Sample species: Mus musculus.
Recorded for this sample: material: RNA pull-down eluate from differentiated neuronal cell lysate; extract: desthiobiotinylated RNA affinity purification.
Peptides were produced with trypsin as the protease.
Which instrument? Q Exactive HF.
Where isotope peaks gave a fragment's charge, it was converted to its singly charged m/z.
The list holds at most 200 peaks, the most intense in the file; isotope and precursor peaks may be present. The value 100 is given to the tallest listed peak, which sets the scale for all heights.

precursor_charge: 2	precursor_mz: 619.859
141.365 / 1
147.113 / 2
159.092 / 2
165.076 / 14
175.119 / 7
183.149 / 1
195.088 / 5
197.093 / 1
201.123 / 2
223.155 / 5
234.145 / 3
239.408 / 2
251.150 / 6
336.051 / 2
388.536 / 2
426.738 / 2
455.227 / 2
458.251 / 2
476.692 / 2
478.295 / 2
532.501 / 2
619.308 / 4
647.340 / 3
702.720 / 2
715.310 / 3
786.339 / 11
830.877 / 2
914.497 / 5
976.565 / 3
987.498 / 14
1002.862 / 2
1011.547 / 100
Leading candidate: KVPPELNNISK
Conf.: very likely
PTMs: none | Molecular formula: C55H95N15O17 | Monoisotopic mass: 1237.7030 Da | Cleavages seen: 4 of 10 | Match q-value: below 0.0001 | Organism: Mus musculus | Observed mass: 1237.703 Da
Explained peaks:
147.113 → y1
234.145 → y2
914.497 → y8
1011.547 → y9
201.123 → IS internal